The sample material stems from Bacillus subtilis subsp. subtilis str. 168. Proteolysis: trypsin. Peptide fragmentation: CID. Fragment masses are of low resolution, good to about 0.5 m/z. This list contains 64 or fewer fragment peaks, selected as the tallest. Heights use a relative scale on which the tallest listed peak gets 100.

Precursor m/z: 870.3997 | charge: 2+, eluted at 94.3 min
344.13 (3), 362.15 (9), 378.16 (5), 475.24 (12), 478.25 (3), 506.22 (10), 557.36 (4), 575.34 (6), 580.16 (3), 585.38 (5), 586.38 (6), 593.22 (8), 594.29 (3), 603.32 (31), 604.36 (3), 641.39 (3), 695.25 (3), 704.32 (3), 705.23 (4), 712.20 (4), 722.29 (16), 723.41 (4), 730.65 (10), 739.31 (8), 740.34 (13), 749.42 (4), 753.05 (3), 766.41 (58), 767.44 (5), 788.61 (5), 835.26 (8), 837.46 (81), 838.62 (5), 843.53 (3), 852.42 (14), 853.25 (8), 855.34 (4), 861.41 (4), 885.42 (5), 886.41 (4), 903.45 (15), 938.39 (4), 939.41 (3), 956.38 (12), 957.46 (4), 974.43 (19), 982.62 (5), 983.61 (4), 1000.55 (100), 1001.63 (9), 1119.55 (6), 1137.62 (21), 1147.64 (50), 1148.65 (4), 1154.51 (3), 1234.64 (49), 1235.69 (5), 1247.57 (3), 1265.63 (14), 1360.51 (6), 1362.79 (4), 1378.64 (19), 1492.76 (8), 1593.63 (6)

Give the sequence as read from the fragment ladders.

Precursor record: m/z 870.3997 | charge 2+ | neutral mass 1738.785 Da.

The y series is read from the C-terminus and starts from water plus a proton (19.018):
y(n) 362.15: +343.13 = a gap that this step does not resolve
y(n) 475.24: +113.09 = L/I
y(n) 603.32: +128.08 = K/Q
y(n) 766.41: +163.09 = Y
y(n) 837.46: +71.05 = A
y(n) 1000.55: +163.09 = Y
y(n) 1147.64: +147.09 = F
y(n) 1234.64: +87.00 = S
y(n) 1362.79: +128.15 = K/Q
From the last y ion to the whole peptide (MH+): 377.00 = a gap that this step does not resolve

We read the b series from the N-terminus, starting from a proton (1.007):
b(n) 378.16: +377.15 = a gap that this step does not resolve
b(n) 506.22: +128.06 = K/Q
b(n) 593.22: +87.00 = S
b(n) 740.34: +147.12 = F
b(n) 903.45: +163.11 = Y
b(n) 974.43: +70.98 = A
b(n) 1137.62: +163.19 = Y
b(n) 1265.63: +128.01 = K/Q
b(n) 1378.64: +113.01 = L/I
b(n) 1492.76: +114.12 = N
b(n) 1593.63: +100.87 = T
The whole peptide (MH+ - H2O) lies 128.15 above the last b ion, matching K/Q

Result: [gap 377.15](K/Q)SFYAY(K/Q)LNT(K/Q), incomplete where a mass is shown. L is written for L/I.

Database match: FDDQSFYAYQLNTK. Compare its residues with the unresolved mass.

FDD weighs 377.122, for the gap of 377.15.
Its calculated mass is 1738.784 Da, and the precursor gives 1738.785.

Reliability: 0.99
Assigned peaks: 362.15 (y3) | 378.16 (b3) | 475.24 (y4) | 478.25 (a4) | 506.22 (b4) | 575.34 (b5-H2O) | 585.38 (y5-H2O) | 586.38 (y5-NH3) | 593.22 (b5) | 594.29 (b5+i) | 603.32 (y5) | 604.36 (y5+i) | 722.29 (b6-H2O) | 730.65 (y12-H2O²⁺) | 739.31 (y12²⁺) | 740.34 (b6) | 749.42 (y6-NH3) | 766.41 (y6) | 767.44 (y6+i) | 837.46 (y7) | 838.62 (y7+i) | 861.41 (parent-H2O²⁺) | 885.42 (b7-H2O) | 903.45 (b7) | 956.38 (b8-H2O) | 974.43 (b8) | 982.62 (y8-H2O) | 1000.55 (y8) | 1001.63 (y8+i) | 1119.55 (b9-H2O) | 1137.62 (b9) | 1147.64 (y9) | 1148.65 (y9+i) | 1234.64 (y10) | 1235.69 (y10+i) | 1247.57 (b10-H2O) | 1265.63 (b10) | 1362.79 (y11) | 1378.64 (b11) | 1492.76 (b12) | 1593.63 (b13)